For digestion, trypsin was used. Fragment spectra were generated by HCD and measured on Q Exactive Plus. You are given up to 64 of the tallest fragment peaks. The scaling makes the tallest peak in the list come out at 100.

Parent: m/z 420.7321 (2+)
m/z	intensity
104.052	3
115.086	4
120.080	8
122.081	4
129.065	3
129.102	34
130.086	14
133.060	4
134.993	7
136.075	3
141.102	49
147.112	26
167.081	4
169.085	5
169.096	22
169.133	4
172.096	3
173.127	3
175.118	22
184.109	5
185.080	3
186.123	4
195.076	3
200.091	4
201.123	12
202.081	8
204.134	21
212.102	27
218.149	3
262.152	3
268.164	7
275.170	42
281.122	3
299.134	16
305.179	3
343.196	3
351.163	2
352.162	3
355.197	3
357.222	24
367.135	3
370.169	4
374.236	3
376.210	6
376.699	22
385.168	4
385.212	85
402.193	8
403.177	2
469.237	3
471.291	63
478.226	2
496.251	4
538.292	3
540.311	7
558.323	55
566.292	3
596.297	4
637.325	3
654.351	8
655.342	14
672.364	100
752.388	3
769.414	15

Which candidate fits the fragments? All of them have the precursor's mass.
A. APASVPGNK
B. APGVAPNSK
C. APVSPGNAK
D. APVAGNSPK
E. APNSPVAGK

Answer E: APNSPVAGK.

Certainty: very strong
Peaks accounted for: 672.36 [y7]; 385.21 [y8(2+)]; 471.29 [y5]; 558.32 [y6]; 141.10 [a2]; 275.17 [y3]; 129.10 [y1-H2O]; 212.10 [PN internal]; 147.11 [y1]; 376.70 [y8-NH3(2+)]; 169.10 [b2]; 204.13 [y2]; 299.13 [PNS internal]; 769.41 [y8]; 655.34 [y7-NH3]; 130.09 [y1-NH3]; 654.35 [y7-H2O]; 202.08 [NS internal]; 268.16 [PVA internal]; 540.31 [y6-H2O]; 376.21 [y8-H2O(2+)]; 184.11 [PN-CO internal]; 370.17 [b4]; 186.12 [y2-H2O]; 374.24 [y4]; 752.39 [y8-NH3]; 566.29 [b6]; 538.29 [a6]; 355.20 [SPVA internal]; 352.16 [b4-H2O]; 281.12 [PNS-H2O internal]; 129.07 [AG internal]; 637.33 [b7]